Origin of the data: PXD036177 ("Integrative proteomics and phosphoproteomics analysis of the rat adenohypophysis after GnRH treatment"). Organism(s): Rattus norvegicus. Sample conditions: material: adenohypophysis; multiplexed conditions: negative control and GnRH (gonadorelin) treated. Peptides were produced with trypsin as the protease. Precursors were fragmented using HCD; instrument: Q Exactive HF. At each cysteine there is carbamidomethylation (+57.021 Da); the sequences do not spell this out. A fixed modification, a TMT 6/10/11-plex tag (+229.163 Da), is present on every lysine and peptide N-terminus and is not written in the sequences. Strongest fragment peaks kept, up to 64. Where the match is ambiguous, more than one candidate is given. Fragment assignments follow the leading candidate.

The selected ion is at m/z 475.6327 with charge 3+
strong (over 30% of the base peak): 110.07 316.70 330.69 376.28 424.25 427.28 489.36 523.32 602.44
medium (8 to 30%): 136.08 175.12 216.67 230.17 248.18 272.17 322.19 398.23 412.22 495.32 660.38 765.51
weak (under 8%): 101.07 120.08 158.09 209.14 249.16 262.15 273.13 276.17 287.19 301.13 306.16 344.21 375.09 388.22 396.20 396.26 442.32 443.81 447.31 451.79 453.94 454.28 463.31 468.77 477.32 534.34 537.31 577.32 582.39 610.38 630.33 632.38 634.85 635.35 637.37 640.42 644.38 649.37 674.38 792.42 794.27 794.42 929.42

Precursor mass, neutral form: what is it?
1423.876 Da, which is the difference m/z − 1.00728 multiplied by 3.

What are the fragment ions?
376.28 y1 +K, 489.36 y2 +I, 602.44 y3 +L, 765.51 y4 +Y, 451.79 y5++ +H, 287.19 b1 +G, 424.25 b2 +H, 523.32 b3 +V, 660.38 b4 +H, 330.69 b4++, 412.22 b5++ +Y, 468.77 b6++ +L, 396.26 a2, 495.32 a3, 632.38 a4, 273.13 internal-HY-CO, 301.13 internal-HY, 110.07 imm H, 136.08 imm Y, 230.17 cleaved tag

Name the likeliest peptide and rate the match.
GHVHYLIK - firm, 99%

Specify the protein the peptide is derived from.
Chromodomain-helicase-DNA-binding protein 4 (Chd4, E9PU01), residues 636 to 643.

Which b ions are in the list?
b1, b2, b3, b4, b5 and b6.